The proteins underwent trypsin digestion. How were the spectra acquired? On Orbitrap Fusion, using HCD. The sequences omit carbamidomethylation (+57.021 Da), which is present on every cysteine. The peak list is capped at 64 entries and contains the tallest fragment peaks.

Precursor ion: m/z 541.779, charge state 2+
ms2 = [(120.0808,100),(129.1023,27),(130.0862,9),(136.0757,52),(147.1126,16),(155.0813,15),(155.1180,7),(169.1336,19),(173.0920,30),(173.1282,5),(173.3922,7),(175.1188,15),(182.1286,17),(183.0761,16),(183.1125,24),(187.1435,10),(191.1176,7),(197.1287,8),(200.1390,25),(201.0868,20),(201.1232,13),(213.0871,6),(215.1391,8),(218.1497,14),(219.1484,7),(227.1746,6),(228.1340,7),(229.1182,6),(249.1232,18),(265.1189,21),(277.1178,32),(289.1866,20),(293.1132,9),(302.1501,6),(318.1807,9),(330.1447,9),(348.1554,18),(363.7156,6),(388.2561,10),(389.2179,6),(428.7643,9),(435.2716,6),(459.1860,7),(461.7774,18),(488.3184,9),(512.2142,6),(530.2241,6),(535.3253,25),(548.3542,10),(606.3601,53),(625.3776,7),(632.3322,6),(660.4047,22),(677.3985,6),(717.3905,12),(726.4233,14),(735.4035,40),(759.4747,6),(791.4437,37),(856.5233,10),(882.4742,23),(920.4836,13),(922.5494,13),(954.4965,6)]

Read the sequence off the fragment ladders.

The 2+ precursor at m/z 541.779 corresponds to a neutral mass of 1081.543 Da.

The y ions, taken from the C-terminus, build up from water plus a proton (19.018):
y1 147.1126: +128.0948 = K
y2 218.1497: +71.0371 = A
y3 289.1866: +71.0369 = A
y4 388.2561: +99.0695 = V
y5 535.3253: +147.0692 = F
y6 606.3601: +71.0348 = A
y7 735.4035: +129.0434 = E
y8 882.4742: +147.0707 = F
Whole peptide (MH+) minus the last y ion: 200.08 = a gap that fits A + E (order open)

b series | from N-terminus | start H+ (1.007):
b2 201.0868: +200.0795 = a gap that fits A + E (order open)
b3 348.1554: +147.0686 = F

The steps fix <gap 200.0795>FEAFVAAK, where a mass stands for residues that they leave open.

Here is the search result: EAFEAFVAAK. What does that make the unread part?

The gap of 200.0795 is EA, calculated 200.080.
Peptide mass: 1081.544 Da (calculated).

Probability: 0.99
Interpreted peaks:
- y1, 147.1126
- y2, 218.1497
- y3, 289.1866
- y4, 388.2561
- y5, 535.3253
- y6, 606.3601
- y7, 735.4035
- y8, 882.4742
- b2, 201.0868
- b3, 348.1554
- y1-H2O, 129.1023
- y1-NH3, 130.0862
- y2-H2O, 200.1390
- y2-NH3, 201.1232
- y7-H2O, 717.3905
- b2-H2O, 183.0761
- b3-H2O, 330.1447
- b4-H2O, 459.1860
- b5-H2O, 530.2241
- a2, 173.0920
- int FE-CO, 249.1232
- int FE, 277.1178
- int AFV, 318.1807
- int AFVA, 389.2179
- imm(F), 120.0808